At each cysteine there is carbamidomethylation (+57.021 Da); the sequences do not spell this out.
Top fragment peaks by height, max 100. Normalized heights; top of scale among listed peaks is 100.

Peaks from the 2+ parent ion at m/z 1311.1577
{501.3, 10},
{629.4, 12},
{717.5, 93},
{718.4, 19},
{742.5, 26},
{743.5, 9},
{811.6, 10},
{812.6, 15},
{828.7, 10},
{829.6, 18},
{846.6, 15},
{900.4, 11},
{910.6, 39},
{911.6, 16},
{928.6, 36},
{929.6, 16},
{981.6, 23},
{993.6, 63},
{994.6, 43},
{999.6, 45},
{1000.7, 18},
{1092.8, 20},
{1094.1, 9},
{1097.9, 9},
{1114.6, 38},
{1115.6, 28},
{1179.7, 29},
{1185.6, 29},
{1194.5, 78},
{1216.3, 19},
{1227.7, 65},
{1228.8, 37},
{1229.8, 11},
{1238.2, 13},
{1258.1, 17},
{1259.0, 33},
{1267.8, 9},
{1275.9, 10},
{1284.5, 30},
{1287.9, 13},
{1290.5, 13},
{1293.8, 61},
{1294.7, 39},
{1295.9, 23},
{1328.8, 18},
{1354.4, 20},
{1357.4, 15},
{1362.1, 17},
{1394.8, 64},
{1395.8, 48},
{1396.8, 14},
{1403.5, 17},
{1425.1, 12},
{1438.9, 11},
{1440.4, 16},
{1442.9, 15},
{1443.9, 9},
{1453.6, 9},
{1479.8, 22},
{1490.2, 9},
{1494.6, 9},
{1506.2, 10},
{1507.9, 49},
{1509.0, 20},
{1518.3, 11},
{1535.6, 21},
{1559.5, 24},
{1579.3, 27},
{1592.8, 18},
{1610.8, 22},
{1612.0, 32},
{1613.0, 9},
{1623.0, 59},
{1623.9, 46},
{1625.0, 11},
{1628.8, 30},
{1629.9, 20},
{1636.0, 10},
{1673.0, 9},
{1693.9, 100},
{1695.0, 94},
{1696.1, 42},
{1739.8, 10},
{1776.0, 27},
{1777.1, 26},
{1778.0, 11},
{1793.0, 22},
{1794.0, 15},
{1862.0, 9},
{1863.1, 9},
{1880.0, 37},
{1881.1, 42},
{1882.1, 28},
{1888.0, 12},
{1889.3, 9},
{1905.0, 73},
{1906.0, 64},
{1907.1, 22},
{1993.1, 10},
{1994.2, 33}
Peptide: AYHEQLSVADITNSVFEPAGMLTK
Confidence: very strong, 99%
Formula: C116H181N29O38S | Calculated mass: 2620.2843 Da | Precursor mass error: +6.3 ppm | Backbone bonds with an ion: 17 of 23 | Precursor neutral mass: 2620.301 Da | Order not shown by the fragments: H3-E4, P18-T23
Marked peaks: {"501.3": "b(4)", "629.4": "b(5)", "717.5": "y(7)", "718.4": "y(7) isotope", "742.5": "b(6)", "743.5": "b(6) isotope", "829.6": "b(7) or y(8)-NH3", "846.6": "y(8)", "910.6": "b(8)-H2O", "928.6": "b(8)", "929.6": "b(8) isotope", "981.6": "b(9)-H2O", "993.6": "y(9)", "994.6": "y(9) isotope", "999.6": "b(9)", "1000.7": "b(9) isotope", "1092.8": "y(10)", "1114.6": "b(10)", "1115.6": "b(10) isotope", "1179.7": "y(11)", "1194.5": "y(22)^2", "1227.7": "b(11)", "1228.8": "b(11) isotope", "1238.2": "b(23)^2", "1275.9": "y(23)^2", "1293.8": "y(12)", "1294.7": "y(12) isotope", "1328.8": "b(12)", "1394.8": "y(13)", "1395.8": "y(13) isotope", "1507.9": "y(14)", "1509.0": "y(14) isotope", "1610.8": "b(15)-H2O", "1623.0": "y(15)", "1623.9": "y(15) isotope", "1628.8": "b(15)", "1629.9": "b(15) isotope", "1693.9": "y(16)", "1695.0": "y(16) isotope", "1776.0": "b(16)", "1777.1": "b(16) isotope", "1793.0": "y(17)", "1794.0": "y(17) isotope", "1862.0": "y(18)-H2O", "1863.1": "y(18)-H2O isotope", "1880.0": "y(18)", "1881.1": "y(18) isotope", "1888.0": "b(17)-NH3", "1905.0": "b(17)", "1906.0": "b(17) isotope", "1993.1": "y(19)"}

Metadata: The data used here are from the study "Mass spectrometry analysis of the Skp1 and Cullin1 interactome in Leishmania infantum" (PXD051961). Sample origin: Leishmania infantum. Promastigote NP-40 lysates (20 mg protein) immunoprecipitated with anti-myc beads, on-bead trypsin digestion, C18 StageTip desalting; EASY-nLC PicoFrit C18 65 min gradient, Orbitrap Velos DDA top20 CID; Proteome Discoverer/Sequest. Protease: trypsin. Note that the data were acquired on LTQ Orbitrap Velos with CID fragmentation. Expect fragment mass errors of up to 0.5 m/z.